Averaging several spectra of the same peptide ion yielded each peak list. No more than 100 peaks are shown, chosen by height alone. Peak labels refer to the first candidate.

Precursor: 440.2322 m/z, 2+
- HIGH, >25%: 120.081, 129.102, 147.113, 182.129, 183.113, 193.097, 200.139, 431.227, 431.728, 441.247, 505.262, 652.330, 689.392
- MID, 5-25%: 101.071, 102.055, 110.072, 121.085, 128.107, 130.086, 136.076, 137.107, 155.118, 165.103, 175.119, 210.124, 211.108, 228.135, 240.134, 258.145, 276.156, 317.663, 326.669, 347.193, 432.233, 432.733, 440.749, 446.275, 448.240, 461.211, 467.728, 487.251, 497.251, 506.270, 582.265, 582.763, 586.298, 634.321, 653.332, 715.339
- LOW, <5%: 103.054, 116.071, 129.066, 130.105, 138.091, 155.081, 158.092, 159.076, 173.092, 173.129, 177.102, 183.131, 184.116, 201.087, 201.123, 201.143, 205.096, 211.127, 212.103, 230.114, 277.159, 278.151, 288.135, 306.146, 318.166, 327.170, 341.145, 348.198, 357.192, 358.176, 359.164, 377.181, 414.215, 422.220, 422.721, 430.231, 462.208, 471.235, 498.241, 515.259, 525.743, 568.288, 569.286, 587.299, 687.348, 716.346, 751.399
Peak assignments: 147.11 (y1 +K) | 276.16 (y2 +E) | 347.19 (y3 +A) | 448.24 (y4 +T) | 505.26 (y5 +G) | 652.33 (y6 +F) | 326.67 (y6++) | 751.40 (y7 +V) | 228.14 (b2 +QV) | 129.10 (y1-H2O) | 130.09 (y1-NH3) | 258.15 (y2-H2O) | 430.23 (y4-H2O) | 487.25 (y5-H2O) | 634.32 (y6-H2O) | 317.66 (y6-H2O++) | 210.12 (b2-H2O) | 211.11 (b2-NH3) | 357.19 (b3-H2O) | 358.18 (b3-NH3) | 414.22 (b4-H2O) | 515.26 (b5-H2O) | 586.30 (b6-H2O) | 715.34 (b7-H2O) | 101.07 (a1) | 200.14 (a2) | 431.23 (parent-H2O++) | 155.08 (int(TA-H2O)) | 159.08 (int(GT)) | 173.09 (int(TA)) | 177.10 (int(FG-CO)) | 201.09 (int(AE)) | 205.10 (int(FG)) | 212.10 (int(GTA-H2O)) | 230.11 (int(GTA)) | 288.14 (int(FGT-H2O)) | 306.15 (int(FGT)) | 377.18 (int(FGTA)) | 102.06 (immonium E) | 120.08 (immonium F) | 121.09 (immonium F M+1) | 130.11 (y1-H2O M+1) | 201.14 (a2 M+1) | 211.13 (b2-H2O M+1) | 277.16 (y2 M+1) | 318.17 (y6-H2O++ M+1) | 327.17 (y6++ M+1) | 348.20 (y3 M+1) | 431.73 (parent-H2O++ M+1) | 432.23 (parent-H2O++ M+2) | 432.73 (parent-H2O++ M+3) | 506.27 (y5 M+1) | 587.30 (b6-H2O M+1) | 653.33 (y6 M+1) | 716.35 (b7-H2O M+1)
Assignment: QVFGTAEK (confident)
Modifications: none | Molecular formula: C39H62N10O13 | Theoretical neutral mass: 878.4498 Da | Matched intensity: 62% | Residues whose order the peaks leave open: none

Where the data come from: The origin of the sample is Escherichia coli. The method of fragmentation was HCD.